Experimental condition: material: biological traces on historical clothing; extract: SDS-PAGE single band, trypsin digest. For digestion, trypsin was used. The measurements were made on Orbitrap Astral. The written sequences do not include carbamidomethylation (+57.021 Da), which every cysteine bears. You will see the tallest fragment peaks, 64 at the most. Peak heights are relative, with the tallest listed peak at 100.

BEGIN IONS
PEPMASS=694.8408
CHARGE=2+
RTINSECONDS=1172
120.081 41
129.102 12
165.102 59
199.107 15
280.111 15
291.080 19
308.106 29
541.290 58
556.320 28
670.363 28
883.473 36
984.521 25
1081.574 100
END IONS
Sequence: FCPTGGVNPANVR 90%
Mods: only the fixed ones | Calculated mass: 1387.6667 Da | Precursor error: +0.3 ppm | Bond coverage: 5 of 12 | Measured neutral mass: 1387.667 Da
Explained peaks:
imm. F	120.081
internal PT	199.107
a2	280.111
b2	308.106
y11^2	541.290
y5	556.320
y6	670.363
y9	883.473
y10	984.521
y11	1081.574